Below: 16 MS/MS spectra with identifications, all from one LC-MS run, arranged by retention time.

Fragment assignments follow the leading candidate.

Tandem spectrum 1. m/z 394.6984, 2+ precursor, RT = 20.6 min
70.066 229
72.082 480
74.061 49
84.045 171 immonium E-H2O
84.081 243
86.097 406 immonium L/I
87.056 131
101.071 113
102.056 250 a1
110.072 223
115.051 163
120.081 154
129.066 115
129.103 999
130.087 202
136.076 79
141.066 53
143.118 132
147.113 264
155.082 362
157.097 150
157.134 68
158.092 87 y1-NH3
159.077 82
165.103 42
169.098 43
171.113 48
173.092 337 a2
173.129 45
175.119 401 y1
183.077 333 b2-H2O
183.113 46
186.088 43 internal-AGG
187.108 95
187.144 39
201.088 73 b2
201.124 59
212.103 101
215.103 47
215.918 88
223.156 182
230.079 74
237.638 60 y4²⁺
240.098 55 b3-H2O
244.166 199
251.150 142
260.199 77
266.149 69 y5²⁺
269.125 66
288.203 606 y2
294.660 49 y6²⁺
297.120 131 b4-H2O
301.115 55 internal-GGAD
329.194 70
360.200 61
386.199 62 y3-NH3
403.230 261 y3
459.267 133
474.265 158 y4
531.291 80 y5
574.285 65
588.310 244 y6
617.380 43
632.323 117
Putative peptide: EAGGADIR
Chance of being right: 0.99

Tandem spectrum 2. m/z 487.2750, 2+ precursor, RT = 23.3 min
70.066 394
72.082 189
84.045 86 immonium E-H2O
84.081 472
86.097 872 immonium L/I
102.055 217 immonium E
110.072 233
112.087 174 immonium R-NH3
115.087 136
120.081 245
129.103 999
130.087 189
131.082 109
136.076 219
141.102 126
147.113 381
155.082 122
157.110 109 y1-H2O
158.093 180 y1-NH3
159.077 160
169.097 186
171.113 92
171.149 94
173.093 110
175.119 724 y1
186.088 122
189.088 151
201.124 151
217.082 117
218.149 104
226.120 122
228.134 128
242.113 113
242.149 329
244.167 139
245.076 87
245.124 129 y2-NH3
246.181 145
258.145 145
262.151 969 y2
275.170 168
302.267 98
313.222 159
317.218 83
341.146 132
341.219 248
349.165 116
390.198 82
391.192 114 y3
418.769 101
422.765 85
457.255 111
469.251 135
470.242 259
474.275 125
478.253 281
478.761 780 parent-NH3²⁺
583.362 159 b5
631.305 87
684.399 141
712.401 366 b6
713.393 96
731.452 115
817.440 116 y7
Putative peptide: RAILEESR
Chance of being right: 0.99

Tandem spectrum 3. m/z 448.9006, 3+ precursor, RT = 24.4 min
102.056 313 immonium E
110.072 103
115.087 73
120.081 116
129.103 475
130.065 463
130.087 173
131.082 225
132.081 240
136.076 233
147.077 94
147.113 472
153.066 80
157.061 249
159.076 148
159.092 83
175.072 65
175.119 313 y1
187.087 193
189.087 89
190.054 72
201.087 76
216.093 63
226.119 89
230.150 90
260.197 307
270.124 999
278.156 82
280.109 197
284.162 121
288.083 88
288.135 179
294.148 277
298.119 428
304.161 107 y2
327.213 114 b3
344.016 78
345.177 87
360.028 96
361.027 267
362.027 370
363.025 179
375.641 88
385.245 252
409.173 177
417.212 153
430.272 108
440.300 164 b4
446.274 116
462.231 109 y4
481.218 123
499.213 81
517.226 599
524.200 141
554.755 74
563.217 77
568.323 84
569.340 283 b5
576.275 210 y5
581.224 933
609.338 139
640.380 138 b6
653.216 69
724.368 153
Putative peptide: RAVLEAENSAER
Chance of being right: 0.90

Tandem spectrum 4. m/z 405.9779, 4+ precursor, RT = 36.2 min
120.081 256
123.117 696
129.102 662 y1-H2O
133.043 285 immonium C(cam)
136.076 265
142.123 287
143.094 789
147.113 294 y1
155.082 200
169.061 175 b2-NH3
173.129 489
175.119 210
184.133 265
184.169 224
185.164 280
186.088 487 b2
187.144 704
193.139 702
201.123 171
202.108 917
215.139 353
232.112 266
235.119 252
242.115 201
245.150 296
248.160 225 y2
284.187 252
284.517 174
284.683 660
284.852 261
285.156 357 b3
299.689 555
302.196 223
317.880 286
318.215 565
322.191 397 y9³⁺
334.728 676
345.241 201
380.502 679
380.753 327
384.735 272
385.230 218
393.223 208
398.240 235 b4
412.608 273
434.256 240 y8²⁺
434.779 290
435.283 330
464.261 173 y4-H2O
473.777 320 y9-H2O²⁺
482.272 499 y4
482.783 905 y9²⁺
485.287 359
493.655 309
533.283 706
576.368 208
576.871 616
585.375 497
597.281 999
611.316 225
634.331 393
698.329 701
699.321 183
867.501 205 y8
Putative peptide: GQVLC(+57.02)VPGSIKPHTK
Chance of being right: 0.99

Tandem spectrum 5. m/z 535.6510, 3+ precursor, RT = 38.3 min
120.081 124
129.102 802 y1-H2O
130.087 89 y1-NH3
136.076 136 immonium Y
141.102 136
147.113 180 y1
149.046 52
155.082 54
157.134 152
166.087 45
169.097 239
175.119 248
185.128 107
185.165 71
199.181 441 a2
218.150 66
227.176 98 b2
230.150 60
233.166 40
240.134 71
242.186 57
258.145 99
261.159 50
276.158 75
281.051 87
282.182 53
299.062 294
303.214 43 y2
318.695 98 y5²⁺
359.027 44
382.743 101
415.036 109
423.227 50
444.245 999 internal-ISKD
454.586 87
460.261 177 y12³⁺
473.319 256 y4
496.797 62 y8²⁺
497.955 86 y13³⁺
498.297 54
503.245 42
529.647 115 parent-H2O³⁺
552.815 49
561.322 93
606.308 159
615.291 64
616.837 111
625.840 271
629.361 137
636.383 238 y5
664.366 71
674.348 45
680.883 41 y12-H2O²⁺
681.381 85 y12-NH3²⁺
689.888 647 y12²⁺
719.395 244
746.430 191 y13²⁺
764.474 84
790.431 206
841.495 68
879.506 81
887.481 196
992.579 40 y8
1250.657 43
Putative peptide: LIDAISKDIYGLRK
Chance of being right: 0.99
Probably co-isolated: LAPALSEAATK (2+, m/z 536.31): b2 185.128, b3 282.182, y6 606.308, y7 719.395, y8 790.431, y9 887.481

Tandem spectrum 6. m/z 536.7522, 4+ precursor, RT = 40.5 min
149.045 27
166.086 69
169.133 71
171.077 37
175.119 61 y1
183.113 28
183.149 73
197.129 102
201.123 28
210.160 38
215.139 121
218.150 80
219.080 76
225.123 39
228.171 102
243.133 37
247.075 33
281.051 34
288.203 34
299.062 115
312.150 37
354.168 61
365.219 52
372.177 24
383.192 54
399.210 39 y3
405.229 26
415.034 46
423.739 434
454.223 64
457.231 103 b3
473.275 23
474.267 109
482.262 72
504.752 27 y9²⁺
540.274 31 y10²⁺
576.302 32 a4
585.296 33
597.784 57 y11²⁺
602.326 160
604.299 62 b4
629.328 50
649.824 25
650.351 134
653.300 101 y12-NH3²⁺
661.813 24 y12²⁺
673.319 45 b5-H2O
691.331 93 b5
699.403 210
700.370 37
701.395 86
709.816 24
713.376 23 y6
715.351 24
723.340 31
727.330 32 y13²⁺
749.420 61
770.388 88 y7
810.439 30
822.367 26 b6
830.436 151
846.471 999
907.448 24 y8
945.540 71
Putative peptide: RWNFSMQDATHGNSLSHR
Chance of being right: 0.99

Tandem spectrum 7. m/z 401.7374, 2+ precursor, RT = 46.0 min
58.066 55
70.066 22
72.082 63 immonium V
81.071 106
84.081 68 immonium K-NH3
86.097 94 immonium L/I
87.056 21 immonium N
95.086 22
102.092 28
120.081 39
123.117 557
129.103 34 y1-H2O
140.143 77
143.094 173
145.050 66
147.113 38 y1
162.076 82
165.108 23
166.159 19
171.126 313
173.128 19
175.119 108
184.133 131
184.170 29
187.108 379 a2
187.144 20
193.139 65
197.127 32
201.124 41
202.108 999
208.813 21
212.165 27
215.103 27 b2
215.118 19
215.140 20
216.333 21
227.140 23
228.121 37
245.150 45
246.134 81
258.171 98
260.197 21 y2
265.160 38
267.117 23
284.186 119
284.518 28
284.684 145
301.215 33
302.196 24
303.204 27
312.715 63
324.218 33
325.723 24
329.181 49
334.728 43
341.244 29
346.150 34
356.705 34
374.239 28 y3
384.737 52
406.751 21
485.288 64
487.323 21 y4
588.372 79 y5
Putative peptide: DVTLNIK
Chance of being right: 0.90

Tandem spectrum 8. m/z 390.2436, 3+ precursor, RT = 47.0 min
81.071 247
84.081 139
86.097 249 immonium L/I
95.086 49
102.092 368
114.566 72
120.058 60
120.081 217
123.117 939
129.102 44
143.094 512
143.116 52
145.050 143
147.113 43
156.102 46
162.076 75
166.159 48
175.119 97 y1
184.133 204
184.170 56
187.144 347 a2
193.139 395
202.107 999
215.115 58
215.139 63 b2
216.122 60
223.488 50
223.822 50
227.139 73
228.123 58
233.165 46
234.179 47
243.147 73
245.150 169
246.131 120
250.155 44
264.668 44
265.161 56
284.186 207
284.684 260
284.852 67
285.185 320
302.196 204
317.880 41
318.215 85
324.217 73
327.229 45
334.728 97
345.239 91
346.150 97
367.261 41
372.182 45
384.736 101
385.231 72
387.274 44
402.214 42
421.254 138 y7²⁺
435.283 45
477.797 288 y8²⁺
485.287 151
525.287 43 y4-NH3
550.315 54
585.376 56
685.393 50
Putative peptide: TILSVLPNRR
Chance of being right: 0.90

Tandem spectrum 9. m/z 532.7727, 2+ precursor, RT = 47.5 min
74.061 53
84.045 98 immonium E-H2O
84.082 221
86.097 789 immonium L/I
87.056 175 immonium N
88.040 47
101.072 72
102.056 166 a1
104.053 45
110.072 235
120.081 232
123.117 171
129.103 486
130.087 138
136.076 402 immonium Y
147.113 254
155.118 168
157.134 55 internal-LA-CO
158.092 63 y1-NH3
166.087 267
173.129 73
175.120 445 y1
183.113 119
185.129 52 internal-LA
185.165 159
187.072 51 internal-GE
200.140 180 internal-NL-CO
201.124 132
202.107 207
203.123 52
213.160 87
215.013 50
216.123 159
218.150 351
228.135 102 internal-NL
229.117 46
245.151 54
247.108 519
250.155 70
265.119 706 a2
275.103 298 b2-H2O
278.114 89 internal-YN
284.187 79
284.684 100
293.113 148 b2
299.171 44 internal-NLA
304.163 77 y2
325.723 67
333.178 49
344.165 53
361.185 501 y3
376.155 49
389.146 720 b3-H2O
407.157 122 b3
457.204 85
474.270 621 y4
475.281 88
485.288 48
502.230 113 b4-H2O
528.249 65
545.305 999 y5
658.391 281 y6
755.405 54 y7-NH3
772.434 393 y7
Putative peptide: EYNLALGER
Chance of being right: 0.99

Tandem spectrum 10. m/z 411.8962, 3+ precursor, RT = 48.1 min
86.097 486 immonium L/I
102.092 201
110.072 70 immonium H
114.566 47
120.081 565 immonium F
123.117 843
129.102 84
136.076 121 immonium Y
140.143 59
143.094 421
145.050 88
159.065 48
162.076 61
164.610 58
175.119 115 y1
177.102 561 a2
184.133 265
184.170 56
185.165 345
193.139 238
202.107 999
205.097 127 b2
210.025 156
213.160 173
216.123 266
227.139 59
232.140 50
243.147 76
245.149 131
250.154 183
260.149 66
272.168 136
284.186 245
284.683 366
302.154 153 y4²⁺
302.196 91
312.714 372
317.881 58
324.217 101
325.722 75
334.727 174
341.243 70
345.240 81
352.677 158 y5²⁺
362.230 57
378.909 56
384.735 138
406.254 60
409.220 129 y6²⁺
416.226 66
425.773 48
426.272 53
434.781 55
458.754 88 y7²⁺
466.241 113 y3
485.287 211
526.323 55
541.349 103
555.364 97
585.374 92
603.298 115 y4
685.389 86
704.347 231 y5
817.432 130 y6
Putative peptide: GFLVITHYQR
Chance of being right: 0.99

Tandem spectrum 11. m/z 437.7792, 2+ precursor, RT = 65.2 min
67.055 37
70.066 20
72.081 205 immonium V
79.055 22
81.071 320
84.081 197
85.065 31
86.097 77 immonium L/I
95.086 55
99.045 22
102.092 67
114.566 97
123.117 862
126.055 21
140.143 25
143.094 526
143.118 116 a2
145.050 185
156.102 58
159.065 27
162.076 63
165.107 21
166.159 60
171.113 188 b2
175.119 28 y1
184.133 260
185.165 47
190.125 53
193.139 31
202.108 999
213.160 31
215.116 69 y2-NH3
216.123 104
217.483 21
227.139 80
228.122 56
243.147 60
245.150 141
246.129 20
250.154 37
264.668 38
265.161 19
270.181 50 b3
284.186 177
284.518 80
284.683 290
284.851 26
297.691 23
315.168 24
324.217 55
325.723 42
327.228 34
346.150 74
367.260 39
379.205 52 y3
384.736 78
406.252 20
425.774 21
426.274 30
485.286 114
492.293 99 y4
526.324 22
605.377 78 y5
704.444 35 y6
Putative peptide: VAVLIFGR
Chance of being right: 0.90

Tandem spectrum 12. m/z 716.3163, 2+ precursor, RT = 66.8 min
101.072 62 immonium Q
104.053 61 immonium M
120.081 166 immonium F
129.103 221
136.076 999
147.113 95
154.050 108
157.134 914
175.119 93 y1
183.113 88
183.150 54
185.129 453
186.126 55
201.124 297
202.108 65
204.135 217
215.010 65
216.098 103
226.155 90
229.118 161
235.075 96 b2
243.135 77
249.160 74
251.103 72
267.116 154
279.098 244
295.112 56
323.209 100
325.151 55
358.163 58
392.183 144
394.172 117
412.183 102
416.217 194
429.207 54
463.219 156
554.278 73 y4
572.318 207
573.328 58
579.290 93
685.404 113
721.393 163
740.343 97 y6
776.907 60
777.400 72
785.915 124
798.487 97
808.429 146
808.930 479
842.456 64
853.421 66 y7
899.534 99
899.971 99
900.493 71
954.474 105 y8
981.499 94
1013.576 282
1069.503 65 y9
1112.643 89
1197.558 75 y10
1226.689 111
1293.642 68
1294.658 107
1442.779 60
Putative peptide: SM(+15.99)QDTLADMFTR
Chance of being right: 0.90
Probably co-isolated: ALYDIESQNVNTLIRPDGK (3+, m/z 716.04): y1 147.113, b2 185.129, y2 204.135, y4 416.217, b4 463.219, y5 572.318, y6 685.404, y7 798.487, y8 899.534, y9 1013.576, y10 1112.643, y11 1226.689

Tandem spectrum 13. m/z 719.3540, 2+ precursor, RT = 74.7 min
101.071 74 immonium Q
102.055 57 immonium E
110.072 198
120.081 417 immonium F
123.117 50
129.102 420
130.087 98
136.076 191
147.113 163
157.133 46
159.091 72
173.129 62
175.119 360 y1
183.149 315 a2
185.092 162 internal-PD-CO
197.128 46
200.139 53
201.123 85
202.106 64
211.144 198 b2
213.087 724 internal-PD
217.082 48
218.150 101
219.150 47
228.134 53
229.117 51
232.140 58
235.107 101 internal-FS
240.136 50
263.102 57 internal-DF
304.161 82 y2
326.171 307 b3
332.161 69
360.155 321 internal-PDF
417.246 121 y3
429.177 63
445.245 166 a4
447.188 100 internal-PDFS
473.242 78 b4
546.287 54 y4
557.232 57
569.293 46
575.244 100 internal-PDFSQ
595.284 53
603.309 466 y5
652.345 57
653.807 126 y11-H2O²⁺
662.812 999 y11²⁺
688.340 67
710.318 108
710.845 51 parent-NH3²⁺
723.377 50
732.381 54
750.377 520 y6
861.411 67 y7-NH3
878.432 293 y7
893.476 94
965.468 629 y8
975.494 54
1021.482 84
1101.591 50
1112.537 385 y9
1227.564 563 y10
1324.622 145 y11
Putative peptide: LPDFSQFGEIER
Chance of being right: 0.99

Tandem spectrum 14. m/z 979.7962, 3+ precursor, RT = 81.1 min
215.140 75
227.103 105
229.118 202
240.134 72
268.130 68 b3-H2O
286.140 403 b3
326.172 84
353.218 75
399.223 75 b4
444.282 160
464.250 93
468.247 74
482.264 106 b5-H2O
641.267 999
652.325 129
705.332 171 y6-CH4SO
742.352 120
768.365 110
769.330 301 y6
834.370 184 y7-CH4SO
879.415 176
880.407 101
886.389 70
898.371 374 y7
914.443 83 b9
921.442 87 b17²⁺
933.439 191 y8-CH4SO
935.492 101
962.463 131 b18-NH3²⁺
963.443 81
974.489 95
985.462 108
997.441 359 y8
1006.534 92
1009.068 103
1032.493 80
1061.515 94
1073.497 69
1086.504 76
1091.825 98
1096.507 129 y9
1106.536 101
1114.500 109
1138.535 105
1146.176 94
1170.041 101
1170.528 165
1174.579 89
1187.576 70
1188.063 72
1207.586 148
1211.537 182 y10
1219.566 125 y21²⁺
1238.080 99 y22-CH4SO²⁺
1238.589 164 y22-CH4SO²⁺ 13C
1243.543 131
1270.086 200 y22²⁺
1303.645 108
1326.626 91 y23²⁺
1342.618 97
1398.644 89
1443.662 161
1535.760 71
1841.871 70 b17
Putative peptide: EGVITVEEGRGLEDELDVVEGM(+15.99)QFDR
Chance of being right: 0.90
Probably co-isolated: RPAQFADQFLEVSQLTQVHSFEGFR (3+, m/z 979.82): y6 742.352, y7 879.415, b9 1061.515, y9 1106.536, y10 1207.586, b11 1303.645, y13 1535.760

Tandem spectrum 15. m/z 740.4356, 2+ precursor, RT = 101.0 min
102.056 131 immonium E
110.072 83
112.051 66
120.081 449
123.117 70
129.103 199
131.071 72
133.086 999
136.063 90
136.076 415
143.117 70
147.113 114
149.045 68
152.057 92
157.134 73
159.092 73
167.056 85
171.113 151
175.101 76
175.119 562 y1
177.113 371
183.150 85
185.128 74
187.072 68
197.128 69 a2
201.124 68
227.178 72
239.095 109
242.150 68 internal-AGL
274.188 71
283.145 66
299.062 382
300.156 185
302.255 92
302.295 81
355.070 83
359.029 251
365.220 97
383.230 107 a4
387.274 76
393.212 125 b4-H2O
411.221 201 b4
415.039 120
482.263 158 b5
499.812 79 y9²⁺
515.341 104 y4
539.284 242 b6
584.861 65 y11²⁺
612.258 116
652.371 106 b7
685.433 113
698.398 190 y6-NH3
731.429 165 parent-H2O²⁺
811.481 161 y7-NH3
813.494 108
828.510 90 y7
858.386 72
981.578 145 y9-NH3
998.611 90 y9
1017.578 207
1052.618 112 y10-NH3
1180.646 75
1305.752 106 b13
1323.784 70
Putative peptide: (-17.03)-QLSVAGLIAEAIRR
Chance of being right: 0.99

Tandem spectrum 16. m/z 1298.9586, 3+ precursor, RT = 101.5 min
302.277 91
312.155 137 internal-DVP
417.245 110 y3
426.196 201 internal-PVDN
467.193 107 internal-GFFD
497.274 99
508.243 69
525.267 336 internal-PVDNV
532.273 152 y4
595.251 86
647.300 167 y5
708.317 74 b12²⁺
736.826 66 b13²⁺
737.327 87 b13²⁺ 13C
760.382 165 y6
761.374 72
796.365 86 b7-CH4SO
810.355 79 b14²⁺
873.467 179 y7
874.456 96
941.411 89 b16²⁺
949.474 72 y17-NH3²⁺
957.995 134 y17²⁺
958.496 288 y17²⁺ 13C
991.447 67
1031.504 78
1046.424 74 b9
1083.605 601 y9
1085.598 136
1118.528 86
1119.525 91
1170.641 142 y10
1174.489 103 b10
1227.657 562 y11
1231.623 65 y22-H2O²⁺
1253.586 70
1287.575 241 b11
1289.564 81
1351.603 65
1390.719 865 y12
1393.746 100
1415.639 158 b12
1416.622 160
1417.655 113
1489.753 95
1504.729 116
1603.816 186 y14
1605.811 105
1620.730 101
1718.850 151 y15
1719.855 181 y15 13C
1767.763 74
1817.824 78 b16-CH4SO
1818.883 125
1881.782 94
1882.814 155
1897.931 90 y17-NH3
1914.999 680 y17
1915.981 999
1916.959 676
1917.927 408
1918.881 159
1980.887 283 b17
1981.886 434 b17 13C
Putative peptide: VM(+15.99)TM(+15.99)DLHADQIQGFFDVPVDNVYGSPILLDDIER
Chance of being right: 0.99

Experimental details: The peptides come from proteins digested with trypsin. For these measurements the instrument was Q Exactive HF-X and fragmentation was done by HCD.